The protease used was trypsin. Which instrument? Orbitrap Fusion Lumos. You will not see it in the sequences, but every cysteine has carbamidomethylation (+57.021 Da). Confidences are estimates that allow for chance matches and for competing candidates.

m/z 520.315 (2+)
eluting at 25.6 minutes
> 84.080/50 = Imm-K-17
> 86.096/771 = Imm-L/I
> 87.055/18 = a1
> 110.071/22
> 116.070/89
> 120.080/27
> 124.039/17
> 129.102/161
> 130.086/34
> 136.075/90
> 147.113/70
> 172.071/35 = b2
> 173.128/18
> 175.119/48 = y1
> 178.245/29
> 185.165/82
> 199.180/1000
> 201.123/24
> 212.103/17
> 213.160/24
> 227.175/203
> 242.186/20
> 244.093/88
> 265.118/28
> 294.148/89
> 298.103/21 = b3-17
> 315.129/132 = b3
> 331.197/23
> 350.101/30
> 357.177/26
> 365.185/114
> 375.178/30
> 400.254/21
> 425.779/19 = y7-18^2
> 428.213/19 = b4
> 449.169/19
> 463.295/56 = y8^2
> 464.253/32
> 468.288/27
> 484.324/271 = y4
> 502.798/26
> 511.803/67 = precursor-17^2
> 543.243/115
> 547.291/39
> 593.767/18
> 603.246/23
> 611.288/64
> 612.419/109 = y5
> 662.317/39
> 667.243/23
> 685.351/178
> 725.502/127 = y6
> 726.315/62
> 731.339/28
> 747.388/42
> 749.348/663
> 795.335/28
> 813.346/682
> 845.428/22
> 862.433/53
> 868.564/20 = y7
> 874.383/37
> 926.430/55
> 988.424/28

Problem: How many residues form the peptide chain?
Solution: 9 residues in total.

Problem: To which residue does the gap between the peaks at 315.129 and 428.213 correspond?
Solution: The gap is 113.084, which matches leucine or isoleucine (L/I), residue mass 113.084.

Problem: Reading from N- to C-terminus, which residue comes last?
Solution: Arginine (R)

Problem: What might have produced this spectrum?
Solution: NGE(+14.02)LKPVIR
Confidence: 0.90

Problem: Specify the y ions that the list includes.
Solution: y1, y4, y5, y6, y7 and y8.

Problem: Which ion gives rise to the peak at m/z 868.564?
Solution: m/z 868.564 is labelled y7, which refers to the last 7 residues (ELKPVIR), charge 1+.

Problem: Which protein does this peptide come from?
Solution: Pyrophosphate--fructose 6-phosphate 1-phosphotransferase (pfp, A0A2M8TLD3), residues 484 to 492.